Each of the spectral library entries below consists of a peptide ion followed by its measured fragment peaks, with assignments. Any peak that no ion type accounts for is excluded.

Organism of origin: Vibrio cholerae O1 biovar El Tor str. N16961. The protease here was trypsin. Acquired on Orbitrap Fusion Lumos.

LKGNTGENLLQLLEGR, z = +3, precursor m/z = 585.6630
101.071 50 imm(Q)
158.093 24 y1-NH3
175.119 57 y1
199.181 51 int(LL-CO)
200.140 37 int(NL-CO)
214.155 26 int(LQ-CO)
215.114 22 y2-NH3
227.176 40 int(LL)
228.135 28 int(NL)
232.141 244 y2
242.150 90 int(LQ)
242.186 33 b2
343.175 24 y3-H2O
349.204 126 y6-H2O++
355.234 29 int(LLQ)
361.184 273 y3
398.701 25 b8-H2O++
399.196 46 b8-NH3++
407.707 56 b8++
455.245 33 b9-H2O++
455.738 58 b9-NH3++
464.250 65 b9++
474.268 539 y4
512.280 24 b10-NH3++
571.327 23 b6
587.353 642 y5
697.402 130 y6-H2O
698.387 267 y6-NH3
700.368 86 b7
715.411 999 y6
796.399 33 b8-H2O
797.384 66 b8-NH3
814.407 418 b8
828.496 298 y7
899.497 43 a9
909.481 48 b9-H2O
910.467 103 b9-NH3
927.492 414 b9
1023.550 28 b10-NH3
1040.576 103 b10
1168.639 53 b11
Est. probability: 0.95

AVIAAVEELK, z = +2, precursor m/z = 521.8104
129.103 106 y1-H2O
130.087 43 y1-NH3
143.118 693 a2
147.113 96 y1
157.134 128 int(IA-CO)
171.113 476 b2
185.129 165 int(IA)
229.120 28 int(VE)
242.151 45 int(AAV)
256.166 63 int(IAA)
259.093 32 int(EE)
260.197 120 y2
284.197 182 b3
355.235 67 b4
358.162 41 int(VEE)
389.242 59 y3
429.199 69 int(AVEE)
436.762 30 y8++
518.285 138 y4
617.352 183 y5
688.389 671 y6
759.426 999 y7
855.492 35 y8-NH3
872.510 711 y8
Est. probability: 0.99

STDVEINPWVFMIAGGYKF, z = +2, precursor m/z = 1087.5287
120.081 360 imm(F)
136.076 999 imm(Y)
286.104 198 b3-H2O
294.182 243 y2
304.115 631 b3
383.207 213 int(PWV)
440.213 263 y3-NH3
514.214 196 b5-H2O
532.231 225 b5
642.330 245 y6
661.317 225 int(PWVFM)
755.409 202 y7
886.445 230 y8
1033.516 335 y9
1132.578 163 y10
1415.728 605 y12
1529.754 239 y13
Est. probability: 0.90

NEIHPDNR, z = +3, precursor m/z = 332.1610
110.071 900 imm(H)
175.118 528 y1
251.123 304 y4++
251.150 235 int(IH)
272.136 206 y2-NH3
289.162 908 y2
319.653 612 y5++
404.189 204 y3
501.242 999 y4
Est. probability: 0.99

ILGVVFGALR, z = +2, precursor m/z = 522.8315
120.081 999 imm(F)
175.120 474 y1
199.181 577 a2
227.176 301 b2
256.166 130 int(GVV)
284.195 140 b3
563.331 180 y5
662.399 319 y6
818.492 743 y8
Est. probability: 0.98